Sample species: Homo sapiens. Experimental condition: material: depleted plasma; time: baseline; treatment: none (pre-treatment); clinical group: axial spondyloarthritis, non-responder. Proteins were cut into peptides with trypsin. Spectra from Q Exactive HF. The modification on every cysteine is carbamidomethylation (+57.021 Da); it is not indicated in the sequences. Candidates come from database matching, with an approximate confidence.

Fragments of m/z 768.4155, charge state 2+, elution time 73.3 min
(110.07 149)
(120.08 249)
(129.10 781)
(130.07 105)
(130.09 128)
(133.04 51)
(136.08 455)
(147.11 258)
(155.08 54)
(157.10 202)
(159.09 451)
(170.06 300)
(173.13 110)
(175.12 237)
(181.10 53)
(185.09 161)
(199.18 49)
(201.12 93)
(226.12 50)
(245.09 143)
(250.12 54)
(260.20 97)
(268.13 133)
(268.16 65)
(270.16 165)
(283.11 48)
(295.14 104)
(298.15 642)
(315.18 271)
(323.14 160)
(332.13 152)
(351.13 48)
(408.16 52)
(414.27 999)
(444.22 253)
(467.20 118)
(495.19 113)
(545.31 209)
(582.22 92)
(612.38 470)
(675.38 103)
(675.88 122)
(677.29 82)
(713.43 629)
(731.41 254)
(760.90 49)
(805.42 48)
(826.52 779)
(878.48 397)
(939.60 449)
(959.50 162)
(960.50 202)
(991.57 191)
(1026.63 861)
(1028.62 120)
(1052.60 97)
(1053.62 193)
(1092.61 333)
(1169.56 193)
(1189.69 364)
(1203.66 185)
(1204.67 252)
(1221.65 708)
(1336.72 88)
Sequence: WKETLFSVMPGLK
P(correct): 99%
Formula: C73H114N16O18S
Calculated mass: 1534.8218 Da
Precursor error: -3.5 ppm
Backbone bonds with an ion: 10 of 12
Species: Homo sapiens
Neutral mass: 1534.816 Da
Residues whose order the peaks leave open: S7-V8, P10-G11
Marked peaks:
- 414.27: y4
- 129.10: y1-H2O
- 1221.65: y11
- 298.15: b2-NH3
- 159.09: imm W
- 878.48: y8
- 1092.61: y10
- 315.18: b2
- 147.11: y1
- 731.41: y7
- 444.22: b3
- 120.08: imm F
- 545.31: y5
- 991.57: y9
- 130.09: y1-NH3
- 675.88: y12^2+i
- 675.38: y12^2
- 260.20: y2
- 805.42: b6